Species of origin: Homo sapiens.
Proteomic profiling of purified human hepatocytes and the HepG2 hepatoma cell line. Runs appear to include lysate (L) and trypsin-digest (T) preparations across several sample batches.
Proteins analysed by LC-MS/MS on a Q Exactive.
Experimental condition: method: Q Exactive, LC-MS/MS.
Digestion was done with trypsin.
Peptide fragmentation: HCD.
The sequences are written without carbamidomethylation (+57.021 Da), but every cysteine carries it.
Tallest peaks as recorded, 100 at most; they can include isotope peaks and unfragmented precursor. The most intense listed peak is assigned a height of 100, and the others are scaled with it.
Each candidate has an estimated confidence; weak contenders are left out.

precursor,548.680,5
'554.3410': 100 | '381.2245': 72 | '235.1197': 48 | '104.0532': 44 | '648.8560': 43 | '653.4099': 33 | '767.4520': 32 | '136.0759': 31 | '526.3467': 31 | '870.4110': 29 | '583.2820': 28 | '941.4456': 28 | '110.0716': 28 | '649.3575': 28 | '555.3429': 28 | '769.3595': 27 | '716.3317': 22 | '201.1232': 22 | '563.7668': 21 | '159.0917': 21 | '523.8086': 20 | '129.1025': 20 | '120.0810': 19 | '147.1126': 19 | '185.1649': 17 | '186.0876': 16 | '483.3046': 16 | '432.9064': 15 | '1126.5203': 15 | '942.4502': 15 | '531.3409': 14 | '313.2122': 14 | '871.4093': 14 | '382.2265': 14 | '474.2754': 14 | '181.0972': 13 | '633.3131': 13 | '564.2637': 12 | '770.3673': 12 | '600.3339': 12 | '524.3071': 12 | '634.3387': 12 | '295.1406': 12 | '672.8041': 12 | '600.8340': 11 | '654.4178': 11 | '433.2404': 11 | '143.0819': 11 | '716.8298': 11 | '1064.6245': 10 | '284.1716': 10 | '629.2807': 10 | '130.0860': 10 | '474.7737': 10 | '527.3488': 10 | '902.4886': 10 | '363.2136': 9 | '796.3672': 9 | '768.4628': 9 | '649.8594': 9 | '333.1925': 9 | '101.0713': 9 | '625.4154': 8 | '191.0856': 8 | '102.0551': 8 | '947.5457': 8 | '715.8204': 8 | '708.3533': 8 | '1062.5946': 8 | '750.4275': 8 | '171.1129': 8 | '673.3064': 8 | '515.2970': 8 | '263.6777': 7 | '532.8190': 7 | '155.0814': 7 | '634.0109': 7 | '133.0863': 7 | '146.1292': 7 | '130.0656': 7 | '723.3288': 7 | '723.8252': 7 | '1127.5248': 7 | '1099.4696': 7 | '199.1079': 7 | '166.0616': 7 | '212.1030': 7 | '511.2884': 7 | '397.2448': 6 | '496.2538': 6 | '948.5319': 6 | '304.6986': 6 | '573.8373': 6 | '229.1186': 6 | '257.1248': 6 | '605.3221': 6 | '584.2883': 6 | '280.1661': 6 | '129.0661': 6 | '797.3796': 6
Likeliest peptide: IRVNAVNPTVVMTSMGQATWSDPHK
ID confidence: almost certain
Theoretical neutral mass: 2738.3632 Da
Explained intensity: 68%
Taxon: Homo sapiens
Measured neutral mass: 2738.364 Da
Fragment assignments:
101.0713: immonium Q
104.0532: immonium M
110.0716: immonium H
129.1025: y1-H2O
130.0860: y1-NH3
147.1126: y1
159.0917: immonium W
171.1129: int AV
181.0972: int PT-H2O
186.0876: int NA
199.1079: int PT
201.1232: int TV
212.1030: int NP
235.1197: int PH
257.1248: y6+++
284.1716: y2
363.2136: y3-H2O
381.2245: y3
382.2265: y3 M+1
397.2448: int PTVV
474.2754: b9-H2O++
474.7737: b9-H2O++ M+1
483.3046: b4
496.2538: y4
523.8086: b10-H2O++
524.3071: b10-H2O++ M+1
526.3467: a5
527.3488: a5 M+1
532.8190: b10++
554.3410: b5
555.3429: b5 M+1
563.7668: y10++
564.2637: y10++ M+1
573.8373: b11-NH3++
583.2820: y5
584.2883: y5 M+1
625.4154: a6
629.2807: y11++
653.4099: b6
654.4178: b6 M+1
672.8041: y12++
673.3064: y12++ M+1
723.3288: y13++
723.8252: y13++ M+1
750.4275: b7-NH3
767.4520: b7
769.3595: y6
770.3673: y6 M+1
870.4110: y7
871.4093: y7 M+1
941.4456: y8
942.4502: y8 M+1
947.5457: b9-H2O
948.5319: b9-NH3
1064.6245: b10
1126.5203: y10
1127.5248: y10 M+1